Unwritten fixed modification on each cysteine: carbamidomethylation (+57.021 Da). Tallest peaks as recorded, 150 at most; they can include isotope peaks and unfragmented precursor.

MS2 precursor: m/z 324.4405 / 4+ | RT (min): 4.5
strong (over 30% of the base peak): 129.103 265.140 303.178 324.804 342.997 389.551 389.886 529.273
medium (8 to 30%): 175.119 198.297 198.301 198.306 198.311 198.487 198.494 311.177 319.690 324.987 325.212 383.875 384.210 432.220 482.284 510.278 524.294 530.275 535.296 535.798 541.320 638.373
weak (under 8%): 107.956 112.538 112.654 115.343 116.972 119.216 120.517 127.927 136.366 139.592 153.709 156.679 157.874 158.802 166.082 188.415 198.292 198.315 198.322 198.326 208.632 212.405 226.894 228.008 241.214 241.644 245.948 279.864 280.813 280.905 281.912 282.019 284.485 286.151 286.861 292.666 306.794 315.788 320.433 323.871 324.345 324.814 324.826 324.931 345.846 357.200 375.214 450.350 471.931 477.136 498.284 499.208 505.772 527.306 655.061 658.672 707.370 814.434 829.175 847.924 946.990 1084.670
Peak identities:
ion	m/z
y1	175.119
y2	303.178
y3	432.220
y4	529.273
y4^2	265.140
y9^2	535.296
y9^3	357.200
y10^3	389.551
b6	638.373
b6^2	319.690
y2-17	286.151
b6-17^2	311.177
internal-PARGQ	510.278
y10^3 iso1	389.886
y4 iso1	530.275
y9^2 iso1	535.798
Peptide candidates:
* KPARGQKPEQR | 99%
Formula: C54H95N21O16
Intensity explained: 45%
Protein: Histone H1.10 (H1-10, Q92522)
Protein positions: 160-170
Taxon: Homo sapiens

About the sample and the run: The sample material stems from Homo sapiens. Conditions of this sample: strain: HEK293; material: cells; fraction: 05. The protease here was trypsin. For these spectra the fragmentation method was HCD.